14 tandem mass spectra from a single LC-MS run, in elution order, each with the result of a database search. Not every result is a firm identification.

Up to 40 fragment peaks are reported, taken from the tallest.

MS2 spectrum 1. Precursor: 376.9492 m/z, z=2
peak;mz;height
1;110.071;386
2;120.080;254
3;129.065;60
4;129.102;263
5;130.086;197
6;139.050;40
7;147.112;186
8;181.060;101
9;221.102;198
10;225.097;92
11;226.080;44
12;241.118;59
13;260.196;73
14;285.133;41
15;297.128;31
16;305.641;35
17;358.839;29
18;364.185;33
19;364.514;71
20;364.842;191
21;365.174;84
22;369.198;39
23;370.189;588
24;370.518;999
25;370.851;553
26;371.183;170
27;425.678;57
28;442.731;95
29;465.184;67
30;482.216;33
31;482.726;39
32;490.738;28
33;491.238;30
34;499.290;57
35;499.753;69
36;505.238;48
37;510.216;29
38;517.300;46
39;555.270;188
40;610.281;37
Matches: no reliable match

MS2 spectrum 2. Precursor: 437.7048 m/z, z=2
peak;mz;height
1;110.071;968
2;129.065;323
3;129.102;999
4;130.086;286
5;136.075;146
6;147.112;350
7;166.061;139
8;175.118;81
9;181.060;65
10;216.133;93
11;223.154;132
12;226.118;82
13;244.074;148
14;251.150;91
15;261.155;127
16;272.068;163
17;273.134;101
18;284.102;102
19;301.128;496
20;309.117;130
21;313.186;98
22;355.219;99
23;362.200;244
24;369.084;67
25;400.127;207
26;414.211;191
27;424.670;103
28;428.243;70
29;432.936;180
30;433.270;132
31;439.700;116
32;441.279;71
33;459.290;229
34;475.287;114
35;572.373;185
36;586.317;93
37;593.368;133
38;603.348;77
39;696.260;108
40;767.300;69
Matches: {"YHPDTNK": "about even"}
Peak annotations: immonium H at 110.071; y1-H2O at 129.102; y1-NH3 at 130.086; immonium Y at 136.075; y1 at 147.112; y2 at 261.155; a2 at 273.134; b2 at 301.128; y3 at 362.200

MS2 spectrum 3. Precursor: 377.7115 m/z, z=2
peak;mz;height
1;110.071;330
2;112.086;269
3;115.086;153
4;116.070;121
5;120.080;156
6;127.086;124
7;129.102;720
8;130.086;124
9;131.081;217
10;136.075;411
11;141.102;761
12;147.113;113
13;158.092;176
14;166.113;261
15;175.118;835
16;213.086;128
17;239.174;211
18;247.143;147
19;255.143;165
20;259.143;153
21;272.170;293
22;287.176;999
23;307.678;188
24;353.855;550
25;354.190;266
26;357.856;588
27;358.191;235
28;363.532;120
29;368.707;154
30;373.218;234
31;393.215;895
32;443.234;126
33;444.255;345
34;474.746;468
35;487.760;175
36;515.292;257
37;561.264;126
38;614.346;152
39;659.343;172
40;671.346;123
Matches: no reliable match

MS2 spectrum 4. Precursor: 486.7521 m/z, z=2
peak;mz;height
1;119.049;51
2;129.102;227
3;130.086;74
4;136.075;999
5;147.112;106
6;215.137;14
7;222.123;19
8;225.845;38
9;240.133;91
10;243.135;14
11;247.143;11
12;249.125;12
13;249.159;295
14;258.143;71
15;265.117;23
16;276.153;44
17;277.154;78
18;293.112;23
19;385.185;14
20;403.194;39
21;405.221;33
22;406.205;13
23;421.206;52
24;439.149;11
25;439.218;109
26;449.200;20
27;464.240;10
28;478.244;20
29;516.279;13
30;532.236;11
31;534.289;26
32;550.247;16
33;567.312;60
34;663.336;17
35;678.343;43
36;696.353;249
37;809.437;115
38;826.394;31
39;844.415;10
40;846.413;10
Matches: {"YLEKYEK": "almost certain"}
PTMs: none; Elemental formula: C46H69N9O14; Taxon: Homo sapiens
Peak annotations: y1-H2O at 129.102; y1-NH3 at 130.086; immonium Y at 136.075; y1 at 147.112; LE-CO internal at 215.137; LE internal at 243.135; a2 at 249.159; y2-H2O at 258.143; YE-CO internal at 265.117; y2 at 276.153; b2 at 277.154; YE internal at 293.112; y6^2+ at 405.221; y3-H2O at 421.206; y3 at 439.218; precursor-NH3^2+ at 478.244; b4-H2O at 516.279; b4 at 534.289; EKYE internal at 550.247; y4 at 567.312; y5-H2O at 678.343; y5 at 696.353; y6 at 809.437; b6 at 826.394

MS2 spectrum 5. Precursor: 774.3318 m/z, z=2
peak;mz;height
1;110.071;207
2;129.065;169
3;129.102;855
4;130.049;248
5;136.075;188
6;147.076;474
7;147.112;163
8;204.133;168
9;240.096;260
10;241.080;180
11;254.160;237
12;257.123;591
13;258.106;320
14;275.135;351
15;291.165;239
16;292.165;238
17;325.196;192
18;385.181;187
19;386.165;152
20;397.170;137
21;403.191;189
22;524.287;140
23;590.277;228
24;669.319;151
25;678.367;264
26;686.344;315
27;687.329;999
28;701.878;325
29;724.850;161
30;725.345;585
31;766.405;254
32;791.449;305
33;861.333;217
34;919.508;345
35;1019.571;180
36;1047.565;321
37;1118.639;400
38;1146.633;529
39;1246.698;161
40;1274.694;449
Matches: no confident match

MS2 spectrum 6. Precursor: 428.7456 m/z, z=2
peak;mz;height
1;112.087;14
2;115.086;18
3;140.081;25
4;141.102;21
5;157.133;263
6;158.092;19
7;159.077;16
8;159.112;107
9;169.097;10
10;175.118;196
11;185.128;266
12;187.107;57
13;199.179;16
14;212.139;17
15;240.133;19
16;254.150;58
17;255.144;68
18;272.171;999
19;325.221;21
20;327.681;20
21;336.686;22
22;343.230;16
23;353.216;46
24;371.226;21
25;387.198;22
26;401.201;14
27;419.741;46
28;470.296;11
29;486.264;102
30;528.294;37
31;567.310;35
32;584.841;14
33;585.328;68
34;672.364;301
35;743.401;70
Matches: {"LDKLDPR": "more likely than not"}
Peak annotations: immonium R-NH3 at 112.087; y1-NH3 at 158.092; y1 at 175.118; y2-NH3 at 255.144; y2 at 272.171; y3 at 387.198; precursor-H2O^2+ at 419.741; b4 at 470.296; b5-H2O at 567.310; b5 at 585.328; y6 at 743.401

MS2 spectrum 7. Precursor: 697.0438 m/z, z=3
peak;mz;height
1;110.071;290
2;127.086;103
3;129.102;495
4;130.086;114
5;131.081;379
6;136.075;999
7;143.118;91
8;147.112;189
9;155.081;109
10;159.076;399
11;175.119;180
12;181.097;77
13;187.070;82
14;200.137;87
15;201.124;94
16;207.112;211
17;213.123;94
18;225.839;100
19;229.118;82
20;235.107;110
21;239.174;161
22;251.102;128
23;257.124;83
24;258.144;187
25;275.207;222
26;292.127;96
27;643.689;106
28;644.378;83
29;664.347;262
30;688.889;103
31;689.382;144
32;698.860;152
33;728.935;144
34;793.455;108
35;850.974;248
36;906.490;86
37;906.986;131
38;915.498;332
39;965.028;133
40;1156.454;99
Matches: no confident match

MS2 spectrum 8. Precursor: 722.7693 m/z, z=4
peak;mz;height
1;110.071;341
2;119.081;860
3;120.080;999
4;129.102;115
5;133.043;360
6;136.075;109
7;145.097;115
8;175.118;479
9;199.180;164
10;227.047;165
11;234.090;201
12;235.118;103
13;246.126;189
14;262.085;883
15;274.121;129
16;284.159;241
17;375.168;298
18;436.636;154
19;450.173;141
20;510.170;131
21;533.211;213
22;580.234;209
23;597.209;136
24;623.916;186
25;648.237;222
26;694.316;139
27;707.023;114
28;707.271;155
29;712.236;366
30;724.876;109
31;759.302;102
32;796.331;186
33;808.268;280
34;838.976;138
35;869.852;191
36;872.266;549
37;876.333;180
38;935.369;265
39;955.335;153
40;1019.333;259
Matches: {"TC(cam)IIC(cam)GQPHHEEEM(ox)MFC(cam)DM(ox)C(cam)DR": "more likely than not", "TC(cam)IIC(cam)GQPHHEEEMM(ox)FC(cam)DM(ox)C(cam)DR": "less likely"}
Same sequence; the site is what is uncertain.
Taxon: Homo sapiens
Peak annotations for the leading candidate: immonium H at 110.071; immonium F at 120.080; immonium C(cam) at 133.043; y1 at 175.118; a2 at 234.090; PH internal at 235.118; C(cam)I-CO internal at 246.126; b2 at 262.085; C(cam)I internal at 274.121; b3 at 375.168; y6^2+ at 436.636; y3 at 450.173; y7^2+ at 510.170; y4-CH4SO at 533.211; b14^3+ at 580.234; y4 at 597.209; b15^3+ at 623.916; y5-CH4SO at 648.237; y5 at 712.236; PHHEEE internal at 759.302; b13^2+ at 796.331; y6-CH4SO at 808.268; b14^2+ at 869.852; y6 at 872.266; y20^3+ at 876.333; b15^2+ at 935.369; y7-CH4SO at 955.335; y7 at 1019.333

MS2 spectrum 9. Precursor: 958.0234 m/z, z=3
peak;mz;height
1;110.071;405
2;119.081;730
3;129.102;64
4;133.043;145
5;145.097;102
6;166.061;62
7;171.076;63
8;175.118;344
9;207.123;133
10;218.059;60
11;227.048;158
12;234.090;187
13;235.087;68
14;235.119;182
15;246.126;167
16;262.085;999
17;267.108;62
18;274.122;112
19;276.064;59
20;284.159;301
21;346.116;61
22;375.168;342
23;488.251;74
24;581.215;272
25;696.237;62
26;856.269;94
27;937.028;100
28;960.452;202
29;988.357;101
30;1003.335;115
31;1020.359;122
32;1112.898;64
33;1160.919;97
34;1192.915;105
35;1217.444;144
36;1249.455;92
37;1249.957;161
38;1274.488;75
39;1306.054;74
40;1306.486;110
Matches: {"TC(cam)IIC(cam)GQPHHEEEMM(ox)FC(cam)DMC(cam)DR": "about even", "TC(cam)IIC(cam)GQPHHEEEM(ox)MFC(cam)DMC(cam)DR": "about even"}
Same sequence; the site is what is uncertain.
Taxon: Homo sapiens
Peak annotations for the leading candidate: immonium H at 110.071; immonium C(cam) at 133.043; y1 at 175.118; PH-CO internal at 207.123; C(cam)G internal at 218.059; a2 at 234.090; PH internal at 235.119; C(cam)I-CO internal at 246.126; b2 at 262.085; HE internal at 267.108; C(cam)I internal at 274.122; C(cam)D internal at 276.064; C(cam)GQ internal at 346.116; b3 at 375.168; b4 at 488.251; y4 at 581.215; y5 at 696.237; y6 at 856.269; y15-CH4SO^2+ at 988.357; y7 at 1003.335; y15^2+ at 1020.359; y17^2+ at 1112.898; y18-CH4SO^2+ at 1160.919; y18^2+ at 1192.915; y19^2+ at 1249.455; y19^2+ 13C at 1249.957

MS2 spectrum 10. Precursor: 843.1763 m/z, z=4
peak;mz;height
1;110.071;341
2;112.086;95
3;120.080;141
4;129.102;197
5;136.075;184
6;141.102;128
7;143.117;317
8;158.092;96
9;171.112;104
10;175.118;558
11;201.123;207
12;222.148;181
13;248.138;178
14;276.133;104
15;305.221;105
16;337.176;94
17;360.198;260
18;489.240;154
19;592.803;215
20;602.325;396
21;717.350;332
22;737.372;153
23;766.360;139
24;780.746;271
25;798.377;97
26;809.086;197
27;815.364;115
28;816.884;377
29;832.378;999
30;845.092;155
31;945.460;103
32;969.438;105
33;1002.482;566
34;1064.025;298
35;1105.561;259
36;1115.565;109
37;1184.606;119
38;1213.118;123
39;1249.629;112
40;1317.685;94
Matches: unknown

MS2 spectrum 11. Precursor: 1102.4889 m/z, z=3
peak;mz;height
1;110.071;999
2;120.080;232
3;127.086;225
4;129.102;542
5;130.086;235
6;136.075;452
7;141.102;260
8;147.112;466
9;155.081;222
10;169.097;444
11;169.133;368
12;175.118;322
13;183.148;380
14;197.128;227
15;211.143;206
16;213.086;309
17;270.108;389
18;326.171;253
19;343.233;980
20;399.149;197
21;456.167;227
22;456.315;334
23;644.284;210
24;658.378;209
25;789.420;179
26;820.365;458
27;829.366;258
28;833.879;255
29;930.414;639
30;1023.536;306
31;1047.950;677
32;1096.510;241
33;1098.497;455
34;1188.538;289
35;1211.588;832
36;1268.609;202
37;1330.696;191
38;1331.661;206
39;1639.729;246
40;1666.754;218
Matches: unknown

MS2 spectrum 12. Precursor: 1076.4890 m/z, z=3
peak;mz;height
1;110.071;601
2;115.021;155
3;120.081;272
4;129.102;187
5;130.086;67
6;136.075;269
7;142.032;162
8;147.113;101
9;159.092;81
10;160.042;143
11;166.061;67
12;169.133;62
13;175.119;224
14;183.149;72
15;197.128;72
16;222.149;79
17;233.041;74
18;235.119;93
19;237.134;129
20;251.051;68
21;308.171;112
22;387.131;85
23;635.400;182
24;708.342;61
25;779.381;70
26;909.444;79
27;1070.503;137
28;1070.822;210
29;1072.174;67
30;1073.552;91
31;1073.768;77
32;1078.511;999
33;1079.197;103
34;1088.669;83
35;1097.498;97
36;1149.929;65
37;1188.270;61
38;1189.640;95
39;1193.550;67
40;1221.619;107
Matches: no confident match

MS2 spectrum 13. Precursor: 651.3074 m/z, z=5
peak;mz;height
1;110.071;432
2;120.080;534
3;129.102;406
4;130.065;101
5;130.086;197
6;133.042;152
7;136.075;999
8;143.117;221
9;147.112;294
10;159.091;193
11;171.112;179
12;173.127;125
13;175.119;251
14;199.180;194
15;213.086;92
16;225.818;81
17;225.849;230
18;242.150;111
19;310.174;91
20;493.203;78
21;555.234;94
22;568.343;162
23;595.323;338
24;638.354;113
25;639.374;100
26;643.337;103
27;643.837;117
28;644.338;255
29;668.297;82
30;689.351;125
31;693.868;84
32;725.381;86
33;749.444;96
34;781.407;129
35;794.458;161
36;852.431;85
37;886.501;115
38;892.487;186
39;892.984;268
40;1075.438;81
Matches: {"WPPDETGEYYMLQEQVSEYLGVTSFKR": "about even"}
Peak annotations: immonium F at 120.080; immonium Y at 136.075; immonium W at 159.091; y1 at 175.119; y5 at 638.354; y11^2+ at 643.837; y7 at 794.458; b9 at 1075.438

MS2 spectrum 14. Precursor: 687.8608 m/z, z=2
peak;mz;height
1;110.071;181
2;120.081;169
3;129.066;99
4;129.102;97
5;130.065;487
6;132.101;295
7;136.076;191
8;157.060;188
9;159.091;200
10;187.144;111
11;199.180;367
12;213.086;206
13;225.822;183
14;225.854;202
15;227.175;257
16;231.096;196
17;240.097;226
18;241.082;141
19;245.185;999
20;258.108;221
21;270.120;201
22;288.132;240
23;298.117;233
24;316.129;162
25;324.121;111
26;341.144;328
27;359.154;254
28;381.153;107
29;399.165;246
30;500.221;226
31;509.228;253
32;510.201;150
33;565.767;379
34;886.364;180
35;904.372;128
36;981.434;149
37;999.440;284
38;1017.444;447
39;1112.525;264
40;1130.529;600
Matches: {"VQDLSDMVEILI": "more likely than not"}
Peak annotations: y1 at 132.101; y2-H2O at 227.175; y2 at 245.185; b9-H2O at 999.440; b9 at 1017.444; b10-H2O at 1112.525; b10 at 1130.529

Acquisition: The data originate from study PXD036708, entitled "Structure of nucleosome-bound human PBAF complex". Sample species: Homo sapiens. The sample: strain: Expi293F; material: purified recombinant PBAF complex bound to acetylated nucleosome; treatment: DSS cross-linking with ADP-BeF3. Cleaved with trypsin. Spectra from Q Exactive, fragmentation method HCD.